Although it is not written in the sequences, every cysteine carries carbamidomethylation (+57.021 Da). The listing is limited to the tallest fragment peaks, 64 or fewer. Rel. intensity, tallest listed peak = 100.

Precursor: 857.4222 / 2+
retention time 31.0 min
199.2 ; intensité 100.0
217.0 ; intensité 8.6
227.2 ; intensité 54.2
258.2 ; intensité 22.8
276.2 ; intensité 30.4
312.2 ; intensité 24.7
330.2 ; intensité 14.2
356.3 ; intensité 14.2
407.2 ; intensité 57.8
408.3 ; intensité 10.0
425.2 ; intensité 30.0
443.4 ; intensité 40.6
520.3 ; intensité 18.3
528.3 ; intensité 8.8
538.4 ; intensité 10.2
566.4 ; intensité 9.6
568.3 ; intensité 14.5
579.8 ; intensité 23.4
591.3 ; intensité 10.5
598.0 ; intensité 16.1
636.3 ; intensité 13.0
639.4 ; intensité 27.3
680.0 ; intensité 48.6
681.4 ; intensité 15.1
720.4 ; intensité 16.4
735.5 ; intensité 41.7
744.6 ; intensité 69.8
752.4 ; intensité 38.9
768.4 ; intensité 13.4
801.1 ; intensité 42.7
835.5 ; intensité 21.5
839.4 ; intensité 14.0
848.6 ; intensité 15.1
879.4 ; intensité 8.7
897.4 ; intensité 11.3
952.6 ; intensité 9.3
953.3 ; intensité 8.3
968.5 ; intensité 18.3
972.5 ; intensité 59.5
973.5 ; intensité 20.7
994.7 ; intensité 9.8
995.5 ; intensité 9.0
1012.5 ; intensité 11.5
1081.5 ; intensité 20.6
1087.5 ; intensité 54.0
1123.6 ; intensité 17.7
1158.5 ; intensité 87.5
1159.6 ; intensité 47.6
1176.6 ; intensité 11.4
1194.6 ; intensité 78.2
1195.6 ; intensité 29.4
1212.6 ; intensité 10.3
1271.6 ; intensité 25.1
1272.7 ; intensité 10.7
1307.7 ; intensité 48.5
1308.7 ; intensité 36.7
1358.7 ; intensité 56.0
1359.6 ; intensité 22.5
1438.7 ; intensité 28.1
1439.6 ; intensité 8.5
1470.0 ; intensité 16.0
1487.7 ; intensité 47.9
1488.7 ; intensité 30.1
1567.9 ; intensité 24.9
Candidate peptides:
1. LIESIADHDEAIMEK, 0.99
Monoisotopic mass: 1712.8291 Da
Precursor mass error: +0.4 ppm
Intensity explained: 81%
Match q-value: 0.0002
Observed mass: 1712.830 Da
Order taken from the database: none
Fragment ions: 199.2: a2; 227.2: b2; 258.2: y2-H2O; 276.2: y2; 356.3: b3; 407.2: y3; 408.3: y3+i; 425.2: b4-H2O; 443.4: b4; 520.3: y4; 528.3: a5; 538.4: b5-H2O; 579.8: y10²⁺; 591.3: y5; 598.0: b11²⁺; 636.3: y11²⁺; 680.0: y12²⁺; 720.4: y6; 744.6: y13²⁺; 801.1: y14²⁺; 835.5: y7; 848.6: prec-H2O²⁺; 879.4: b8; 972.5: y8; 973.5: y8+i; 994.7: b9; 1087.5: y9; 1123.6: b10; 1158.5: y10; 1159.6: y10+i; 1176.6: b11-H2O; 1194.6: b11; 1195.6: b11+i; 1271.6: y11; 1272.7: y11+i; 1307.7: b12; 1308.7: b12+i; 1358.7: y12; 1359.6: y12+i; 1438.7: b13; 1439.6: b13+i; 1487.7: y13; 1488.7: y13+i; 1567.9: b14

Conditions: Sample conditions: organism: enrichment culture (Acetobacterium wieringae and Comamonas sp.); material: cells; medium: H2/bicarbonate minimal medium; treatment: isoprene; time: 10 days. Digestion enzyme: trypsin. These are HCD spectra acquired on Orbitrap Fusion Lumos. Expect fragment mass errors of up to 0.5 m/z.